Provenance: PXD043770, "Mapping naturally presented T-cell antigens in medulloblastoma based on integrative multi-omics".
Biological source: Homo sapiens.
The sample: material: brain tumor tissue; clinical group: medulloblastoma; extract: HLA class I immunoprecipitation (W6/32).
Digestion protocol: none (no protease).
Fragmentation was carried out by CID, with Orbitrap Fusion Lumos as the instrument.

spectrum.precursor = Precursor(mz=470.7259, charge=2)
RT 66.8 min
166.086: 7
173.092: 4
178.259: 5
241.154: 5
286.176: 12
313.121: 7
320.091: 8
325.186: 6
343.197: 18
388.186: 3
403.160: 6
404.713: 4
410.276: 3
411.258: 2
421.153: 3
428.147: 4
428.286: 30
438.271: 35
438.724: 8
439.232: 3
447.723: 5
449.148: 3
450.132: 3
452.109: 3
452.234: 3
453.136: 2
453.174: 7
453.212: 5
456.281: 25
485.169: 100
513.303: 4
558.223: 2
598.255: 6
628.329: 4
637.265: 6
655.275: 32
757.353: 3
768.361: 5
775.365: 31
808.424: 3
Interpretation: TAIGIGDM(+15.99)F
How sure: 99%
Calculated monoisotopic mass: 939.4372 Da; Precursor error: +0.1 ppm; Explained intensity: 83%; Bonds covered: 7 of 8; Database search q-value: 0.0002; Protein: Collagen alpha-2(VI) chain (COL6A2, P12110); Protein positions: 755-763; Taxon: Homo sapiens
Peaks accounted for:
166.086: 7 y1
173.092: 4 b2
178.259: 5 unknown
241.154: 5 unknown
286.176: 12 b3
313.121: 7 y2
320.091: 8 int(GDM(+15.99))
325.186: 6 b4-H2O
343.197: 18 b4
388.186: 3 unknown
403.160: 6 unknown
404.713: 4 unknown
410.276: 3 unknown
411.258: 2 unknown
421.153: 3 unknown
428.147: 4 y3
428.286: 30 a5
438.271: 35 b5-H2O
438.724: 8 prec-CH4SO++
439.232: 3 unknown
447.723: 5 unknown
449.148: 3 unknown
450.132: 3 unknown
452.109: 3 unknown
452.234: 3 unknown
453.136: 2 unknown
453.174: 7 unknown
453.212: 5 unknown
456.281: 25 b5
485.169: 100 y4
513.303: 4 b6
558.223: 2 unknown
598.255: 6 y5
628.329: 4 b7
637.265: 6 y6-H2O
655.275: 32 y6
757.353: 3 b8-H2O
768.361: 5 y7
775.365: 31 b8
808.424: 3 unknown